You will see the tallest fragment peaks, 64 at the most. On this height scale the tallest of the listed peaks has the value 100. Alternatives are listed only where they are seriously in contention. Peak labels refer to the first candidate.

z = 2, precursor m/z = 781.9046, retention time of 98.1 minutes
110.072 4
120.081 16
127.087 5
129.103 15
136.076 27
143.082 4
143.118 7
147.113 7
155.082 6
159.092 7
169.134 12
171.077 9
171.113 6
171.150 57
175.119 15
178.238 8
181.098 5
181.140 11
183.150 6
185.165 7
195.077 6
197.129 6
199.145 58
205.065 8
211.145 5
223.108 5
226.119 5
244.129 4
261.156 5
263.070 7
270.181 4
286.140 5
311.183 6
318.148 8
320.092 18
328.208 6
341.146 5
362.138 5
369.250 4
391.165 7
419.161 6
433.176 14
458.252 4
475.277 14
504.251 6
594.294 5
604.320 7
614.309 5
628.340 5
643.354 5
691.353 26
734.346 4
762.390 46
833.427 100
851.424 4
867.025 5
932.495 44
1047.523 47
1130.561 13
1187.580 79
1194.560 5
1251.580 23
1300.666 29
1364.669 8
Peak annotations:
mz,ion
833.427,y7
1187.580,y11-CH4SO
199.145,b2
171.150,a2
1047.523,y9
762.390,y6
932.495,y8
1300.666,y12-CH4SO
691.353,y5
1251.580,y11
320.092,int. GM[Oxidation]D
120.081,F immonium
475.277,y3
433.176,int. IGM[Oxidation]D
1130.561,y10-CH4SO
181.140,y1
1364.669,y12
318.148,int. IGM[Oxidation]
205.065,int. GM[Oxidation]
143.118,int. IG-CO
263.070,int. M[Oxidation]D
604.320,y4
171.113,int. IG
419.161,int. GM[Oxidation]DV
328.208,y2
311.183,y2-NH3
1194.560,y10
362.138,int. M[Oxidation]DV
286.140,int. DVA
369.250,b4
270.181,int. VIG
458.252,y3-NH3
143.082,int. AA
ID: VVIGM[Oxidation]DVAASEFFR[Label:13C(6)]
Assignment confidence: 0.99
Precursor error: +2.6 ppm
Cleavages seen: 12 of 13
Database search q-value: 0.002
Protein match: Alpha-enolase (ENO1, P06733)
Taxon: Homo sapiens
Order taken from the database: none

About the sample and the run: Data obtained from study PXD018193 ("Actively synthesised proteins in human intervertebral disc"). This sample is of Homo sapiens origin. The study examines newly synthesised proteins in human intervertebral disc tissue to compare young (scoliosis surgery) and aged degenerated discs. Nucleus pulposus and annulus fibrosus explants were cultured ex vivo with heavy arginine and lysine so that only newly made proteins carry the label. Conditions of this sample: material: nucleus pulposus; clinical group: adolescent idiopathic scoliosis (young, non-degenerated); treatment: ex vivo explant culture with heavy arginine and lysine in hypoxia (1% oxygen); time: 7 days; medium: arginine- and lysine-free alpha-MEM with 10% dialysed FBS, Arg6 and Lys4. Enzyme used for proteolysis: trypsin. The instrument was Orbitrap Fusion Lumos, and the fragmentation method was HCD.